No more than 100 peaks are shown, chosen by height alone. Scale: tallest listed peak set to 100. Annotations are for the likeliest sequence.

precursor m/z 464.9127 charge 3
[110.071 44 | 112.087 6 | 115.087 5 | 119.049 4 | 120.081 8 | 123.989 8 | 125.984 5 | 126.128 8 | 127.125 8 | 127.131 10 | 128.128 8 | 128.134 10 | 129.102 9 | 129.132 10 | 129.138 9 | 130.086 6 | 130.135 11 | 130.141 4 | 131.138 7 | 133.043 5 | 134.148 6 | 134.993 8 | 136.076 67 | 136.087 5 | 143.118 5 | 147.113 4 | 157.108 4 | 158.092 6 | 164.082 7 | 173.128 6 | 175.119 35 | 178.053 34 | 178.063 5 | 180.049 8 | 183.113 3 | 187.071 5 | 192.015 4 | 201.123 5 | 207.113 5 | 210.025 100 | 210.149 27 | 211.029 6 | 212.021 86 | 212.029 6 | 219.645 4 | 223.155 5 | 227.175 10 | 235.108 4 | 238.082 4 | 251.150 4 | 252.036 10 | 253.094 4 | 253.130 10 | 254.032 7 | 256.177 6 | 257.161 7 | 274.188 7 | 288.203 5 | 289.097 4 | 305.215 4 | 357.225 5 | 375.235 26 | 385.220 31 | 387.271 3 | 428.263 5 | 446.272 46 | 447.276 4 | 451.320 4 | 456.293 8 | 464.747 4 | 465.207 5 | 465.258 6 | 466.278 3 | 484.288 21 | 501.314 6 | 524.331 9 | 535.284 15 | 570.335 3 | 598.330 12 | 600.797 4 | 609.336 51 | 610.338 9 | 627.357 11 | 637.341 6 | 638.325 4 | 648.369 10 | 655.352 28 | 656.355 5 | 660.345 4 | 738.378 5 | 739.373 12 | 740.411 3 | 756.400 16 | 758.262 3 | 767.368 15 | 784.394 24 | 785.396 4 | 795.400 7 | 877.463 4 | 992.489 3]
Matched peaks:
m/z 136.08: immonium Y
m/z 609.34: y(5)+
m/z 446.27: y(4)+
m/z 175.12: y(1)+
m/z 385.22: b(3)+
m/z 655.35: b(6)+
m/z 375.24: y(3)+
m/z 784.39: b(7)+
m/z 484.29: b(4)+
m/z 756.40: a(7)+
m/z 767.37: b(7)-NH3+
m/z 598.33: b(5)+
m/z 627.36: a(6)+
m/z 610.34: y(5)+ 13C
m/z 456.29: a(4)+
m/z 120.08: b(2)-NH3++
m/z 795.40: y(7)+
m/z 257.16: y(2)-NH3+
m/z 274.19: y(2)+
m/z 158.09: y(1)-NH3+
m/z 256.18: b(2)+
m/z 637.34: b(6)-H2O+
m/z 112.09: immonium R-NH3
m/z 428.26: y(4)-H2O+
m/z 357.23: a(3)+
m/z 738.38: y(6)+
m/z 656.36: b(6)+ 13C
m/z 447.28: y(4)+ 13C
m/z 638.33: b(6)-NH3+
m/z 785.40: b(7)+ 13C
m/z 157.11: y(1)-H2O+
m/z 570.34: a(5)+
Peptide: RVEVNGEYATVR
Match probability: 99%
Calculated monoisotopic mass: 1391.7157 Da | Error: +0.4 ppm | Matched intensity: 42% | Cleavages seen: 10 of 11 | Residues whose order the peaks leave open: R1-V2

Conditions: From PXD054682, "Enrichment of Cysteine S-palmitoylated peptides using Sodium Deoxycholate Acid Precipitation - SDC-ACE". The study's record names Acyrthosiphon pisum and Mus musculus. Sample conditions: material: tissue membrane protein fraction (pooled TMT mix of six tissues); tmt channels: kidney, heart, brain, liver, brown adipose tissue, white adipose tissue (2 replicates each), tissue mixture; extract: SDC-ACE enriched de-palmitoylated peptides; method: TMTpro labelling, high pH RP fractionation, Orbitrap Exploris 480, HCD; fraction: high pH fraction 02. Protease used: trypsin. Fragmentation was carried out by HCD.